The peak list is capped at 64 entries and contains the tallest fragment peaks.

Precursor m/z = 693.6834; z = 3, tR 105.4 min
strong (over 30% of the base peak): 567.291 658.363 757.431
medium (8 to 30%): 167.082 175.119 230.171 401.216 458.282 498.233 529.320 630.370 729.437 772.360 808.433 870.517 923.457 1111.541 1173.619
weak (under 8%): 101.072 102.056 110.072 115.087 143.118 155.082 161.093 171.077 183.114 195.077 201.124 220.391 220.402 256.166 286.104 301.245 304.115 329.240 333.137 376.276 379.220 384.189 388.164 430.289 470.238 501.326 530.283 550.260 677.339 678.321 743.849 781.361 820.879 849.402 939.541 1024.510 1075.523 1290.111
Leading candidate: (+229.16)-VEAEVLSTDIQPS(+79.97)PER 99%
Modified residues: a TMT 6/10/11-plex tag on the N-terminus and phosphorylation on S13; Elemental formula: C83[13C]4H145N21[15N]O34P; Calculated mass: 2078.0136 Da; Mass error: +7.1 ppm; Explained intensity: 79%; Bond coverage: 10 of 15; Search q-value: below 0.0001; From protein: Lysine-specific demethylase 5A (Kdm5a, Q3UXZ9); Taxon: Mus musculus; Neutral mass: 2078.028 Da; Residues whose order the peaks leave open: S7-D9, I10-Q11, P12-S13, P14-E15
Peak annotations: b_4 = 658.363 | b_5 = 757.431 | y_5-H3PO4 = 567.291 | y_3 = 401.216 | b_3 = 529.320 | y_7-H3PO4 = 808.433 | y_1 = 175.119 | a_4 = 630.370 | b_6 = 870.517 | whole tag = 230.171 | b_2 = 458.282 | b_9 = 1173.619 | a_5 = 729.437 | y_10-H3PO4 = 1111.541 | y_8-H3PO4 = 923.457 | y_9-H3PO4 = 1024.510 | b_1 = 329.240 | internal-LS = 201.124 | internal-STD = 304.115 | imm(E) = 102.056 | internal-STD-H2O = 286.104 | b_7-H2O = 939.541 | a_1 = 301.245 | y_5++ = 333.137 | y_3-NH3 = 384.189 | internal-LS-H2O = 183.114 | a_3 = 501.326 | y_4-H3PO4 = 470.238 | imm(Q) = 101.072 | y_6-H2O++ = 388.164 | a_2 = 430.289

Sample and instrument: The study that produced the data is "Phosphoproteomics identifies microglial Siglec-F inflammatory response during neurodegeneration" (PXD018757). Sample species: Mus musculus. Proteolysis was carried out with trypsin. Fragmentation was done with HCD.